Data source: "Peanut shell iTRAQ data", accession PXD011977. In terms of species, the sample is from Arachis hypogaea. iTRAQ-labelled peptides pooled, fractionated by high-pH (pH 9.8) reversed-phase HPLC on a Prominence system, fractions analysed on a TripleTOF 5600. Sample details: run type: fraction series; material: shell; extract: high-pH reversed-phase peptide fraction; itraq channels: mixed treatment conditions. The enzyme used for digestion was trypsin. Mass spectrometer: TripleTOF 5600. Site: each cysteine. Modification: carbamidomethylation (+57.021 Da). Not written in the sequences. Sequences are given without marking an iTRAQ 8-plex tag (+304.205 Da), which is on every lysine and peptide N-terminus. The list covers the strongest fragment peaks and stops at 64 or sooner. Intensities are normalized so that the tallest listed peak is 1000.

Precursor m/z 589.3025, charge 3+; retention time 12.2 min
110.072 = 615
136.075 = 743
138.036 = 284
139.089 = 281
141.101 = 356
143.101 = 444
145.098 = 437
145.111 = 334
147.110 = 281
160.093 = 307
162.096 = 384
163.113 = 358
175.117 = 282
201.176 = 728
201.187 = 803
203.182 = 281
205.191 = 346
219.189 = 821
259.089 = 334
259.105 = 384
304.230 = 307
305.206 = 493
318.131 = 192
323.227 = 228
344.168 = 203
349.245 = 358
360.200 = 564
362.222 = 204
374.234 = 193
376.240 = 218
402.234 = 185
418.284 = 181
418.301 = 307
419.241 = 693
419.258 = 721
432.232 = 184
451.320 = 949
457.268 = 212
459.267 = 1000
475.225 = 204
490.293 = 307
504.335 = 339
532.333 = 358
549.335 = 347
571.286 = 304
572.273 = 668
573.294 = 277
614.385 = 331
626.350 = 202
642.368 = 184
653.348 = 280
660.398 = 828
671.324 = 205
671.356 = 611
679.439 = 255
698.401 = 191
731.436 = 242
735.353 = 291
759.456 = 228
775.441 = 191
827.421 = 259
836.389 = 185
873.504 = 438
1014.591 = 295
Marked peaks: [(451.320, "y1 +K"), (679.439, "y3 +EV"), (419.258, "b1 +N"), (490.293, "b2 +A"), (653.348, "b3 +Y"), (827.421, "b5 +SS"), (136.075, "immonium Y")]
First choice: NAYSSMEEVK
How sure: 0.90
Monoisotopic mass: 1764.9178 Da
Observed mass: 1764.886 Da
Further peaks fit a co-eluting peptide: NLQVTATYPDGQR (3+, m/z 589.64): y3 360.200, y4 475.225, b3 660.398, y7 836.389